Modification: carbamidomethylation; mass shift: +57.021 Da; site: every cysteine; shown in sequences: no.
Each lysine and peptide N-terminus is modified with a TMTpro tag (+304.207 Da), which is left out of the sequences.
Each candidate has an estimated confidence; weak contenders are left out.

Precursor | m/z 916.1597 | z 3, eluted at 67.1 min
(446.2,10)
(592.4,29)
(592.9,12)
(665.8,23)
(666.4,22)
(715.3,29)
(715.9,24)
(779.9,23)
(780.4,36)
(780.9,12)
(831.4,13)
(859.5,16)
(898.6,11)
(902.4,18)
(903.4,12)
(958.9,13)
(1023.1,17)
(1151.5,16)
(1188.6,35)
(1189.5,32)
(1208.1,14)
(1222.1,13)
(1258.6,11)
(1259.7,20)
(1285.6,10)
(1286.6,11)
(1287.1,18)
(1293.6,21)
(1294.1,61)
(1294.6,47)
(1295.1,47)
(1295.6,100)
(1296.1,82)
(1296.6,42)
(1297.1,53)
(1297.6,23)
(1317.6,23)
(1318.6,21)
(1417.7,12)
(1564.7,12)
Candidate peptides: {"PGKYEFVEGTQAQQELTGR": "secure"}
Mods: only the fixed ones; Bond coverage: 10 of 18; Protein: Flavin-dependent thymidylate synthase (thyX, A0A291QGQ0); Location: 128-146; Species: Streptomyces formicae; Measured neutral mass: 2745.457 Da
Assignments:
- y4, 446.2
- b5(2+), 592.4
- b6(2+), 665.8
- b7(2+), 715.3
- b8(2+), 780.4
- y7, 831.4
- y8, 902.4
- y8 13C, 903.4
- b12(2+), 958.9
- b15(2+), 1151.5
- y11, 1188.6
- y11 13C, 1189.5
- b16(2+), 1208.1
- b17(2+), 1258.6
- b18(2+), 1287.1
- y12, 1317.6
- y12 13C, 1318.6

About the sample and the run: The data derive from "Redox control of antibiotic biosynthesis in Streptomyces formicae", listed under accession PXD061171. Organism: Streptomyces formicae. Recorded for this sample: material: whole-cell biomass; medium: SFM agar; time: 5 days growth. Digestion protease: trypsin. Spectra were recorded on Orbitrap Eclipse using CID fragmentation. Low-resolution MS/MS; allow 0.5 m/z on fragment masses.